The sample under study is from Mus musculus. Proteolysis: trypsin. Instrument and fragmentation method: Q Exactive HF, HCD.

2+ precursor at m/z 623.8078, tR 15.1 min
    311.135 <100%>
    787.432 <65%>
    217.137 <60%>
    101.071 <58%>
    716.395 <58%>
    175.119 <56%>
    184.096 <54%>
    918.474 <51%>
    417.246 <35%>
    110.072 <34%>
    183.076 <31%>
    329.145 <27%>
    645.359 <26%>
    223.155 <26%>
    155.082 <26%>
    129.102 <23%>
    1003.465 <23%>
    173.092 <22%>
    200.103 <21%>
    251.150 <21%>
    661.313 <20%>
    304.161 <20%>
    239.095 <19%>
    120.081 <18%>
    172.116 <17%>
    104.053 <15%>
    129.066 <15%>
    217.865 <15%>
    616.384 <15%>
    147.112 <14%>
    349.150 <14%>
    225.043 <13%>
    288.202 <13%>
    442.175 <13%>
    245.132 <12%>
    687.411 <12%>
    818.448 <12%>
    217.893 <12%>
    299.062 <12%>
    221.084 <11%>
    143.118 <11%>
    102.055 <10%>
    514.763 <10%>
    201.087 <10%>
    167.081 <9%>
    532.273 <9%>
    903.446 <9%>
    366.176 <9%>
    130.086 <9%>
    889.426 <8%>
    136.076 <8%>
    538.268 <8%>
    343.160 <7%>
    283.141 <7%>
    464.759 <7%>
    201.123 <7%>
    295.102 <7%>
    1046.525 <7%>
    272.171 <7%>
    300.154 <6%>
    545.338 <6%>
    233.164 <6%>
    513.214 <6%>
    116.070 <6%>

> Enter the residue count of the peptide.
The peptide has 10 residues.

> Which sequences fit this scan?
* EAQMAAK[+100.0160]LER - very strong, 99%

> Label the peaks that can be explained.
y1	175.119
y2	304.161
y3	417.246
y4	645.359
y5	716.395
y6	787.432
y7	918.474
y8	1046.525
b2	201.087
b3	329.145
y8-18^2+	514.763
b2-18	183.076
b3-18	311.135
b4-18	442.175
b5-18	513.214
a1	102.055
a2	173.092
int(AQ)	200.103
int(AK[+100.0160])	300.154
Imm-Q	101.071
Imm-M	104.053

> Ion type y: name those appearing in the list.
y1, y2, y3, y4, y5, y6, y7 and y8.

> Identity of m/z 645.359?
m/z: 645.359 | Ion: y4 | Description: the last 4 residues (KLER), charge 1+

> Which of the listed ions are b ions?
b2 and b3.

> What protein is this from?
Stathmin (Stmn1, P54227), residues 113 to 122.